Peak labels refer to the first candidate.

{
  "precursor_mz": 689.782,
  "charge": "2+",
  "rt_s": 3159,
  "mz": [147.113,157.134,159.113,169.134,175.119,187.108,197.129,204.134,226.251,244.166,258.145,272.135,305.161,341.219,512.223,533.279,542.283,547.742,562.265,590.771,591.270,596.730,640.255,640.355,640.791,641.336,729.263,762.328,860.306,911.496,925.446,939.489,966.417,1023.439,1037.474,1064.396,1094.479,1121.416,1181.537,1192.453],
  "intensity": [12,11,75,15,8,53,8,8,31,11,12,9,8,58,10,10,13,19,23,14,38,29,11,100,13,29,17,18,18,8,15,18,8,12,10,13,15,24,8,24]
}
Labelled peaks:
147.113,y1
204.134,y2
562.265,y5
729.263,y6
860.306,y7
1064.396,y9
1121.416,y10
1192.453,y11
596.730,y11^2
187.108,b2
258.145,b3
762.328,y7-H3PO4
966.417,y9-H3PO4
1023.439,y10-H3PO4
512.223,y10-H3PO4^2
1094.479,y11-H3PO4
547.742,y11-H3PO4^2
159.113,a2
640.791,p-H3PO4^2
Proposed peptides:
- SVAGGFMS[Phospho]PNM[Oxidation]GK: firm, 99%
Mods: phosphorylation on S8 and oxidation on M11
Formula: C54H88N15O21PS2
Calculated monoisotopic mass: 1377.5458 Da
Bond coverage: 8 of 12
Precursor neutral mass: 1377.549 Da
Order not shown by the fragments: S1-V2, G5-F6, P9-M11

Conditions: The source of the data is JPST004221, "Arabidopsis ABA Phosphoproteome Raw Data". Biological source: Arabidopsis thaliana. The sample: strain: Col-0; genotype: wild type; material: shoot; treatment: abscisic acid (ABA); dose: 50 µM; time: 90 min; extract: phosphopeptide enrichment (HAMMOC). Cleavage enzyme: trypsin. The instrument in this experiment was Q Exactive; ions were fragmented by HCD.